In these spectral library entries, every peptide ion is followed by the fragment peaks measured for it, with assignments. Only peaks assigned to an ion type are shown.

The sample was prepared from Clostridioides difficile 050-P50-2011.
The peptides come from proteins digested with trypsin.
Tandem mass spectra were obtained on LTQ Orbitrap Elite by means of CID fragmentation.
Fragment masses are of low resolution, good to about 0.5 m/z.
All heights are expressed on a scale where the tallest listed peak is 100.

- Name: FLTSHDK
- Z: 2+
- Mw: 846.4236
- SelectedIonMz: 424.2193
147.20 (3) y1
233.15 (40) a2
261.08 (20) b2
262.14 (7) y2
362.25 (4) b3
415.07 (80) parent-H2O^2+
486.27 (11) y4
587.31 (100) y5
588.31 (31) y5 iso1
700.49 (6) y6
701.35 (9) b6
702.46 (4) b6 iso1
$$$$
Reliability: 95%

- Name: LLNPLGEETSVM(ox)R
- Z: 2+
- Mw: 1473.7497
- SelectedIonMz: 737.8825
341.26 (16) b3
508.31 (10) y4
523.42 (6) a5
534.31 (7) b5-NH3
551.38 (5) b5
568.01 (52) y10^2+
608.50 (6) b6
609.31 (13) y5
610.27 (6) y5 iso1
624.96 (100) y11^2+
729.16 (11) parent-H2O^2+
867.46 (12) y7
868.44 (5) y7 iso1
924.43 (37) y8
925.44 (15) y8 iso1
967.57 (5) b9
1134.59 (78) y10
1135.60 (37) y10 iso1
1248.67 (14) y11
1249.69 (6) y11 iso1
$$$$
Reliability: 99%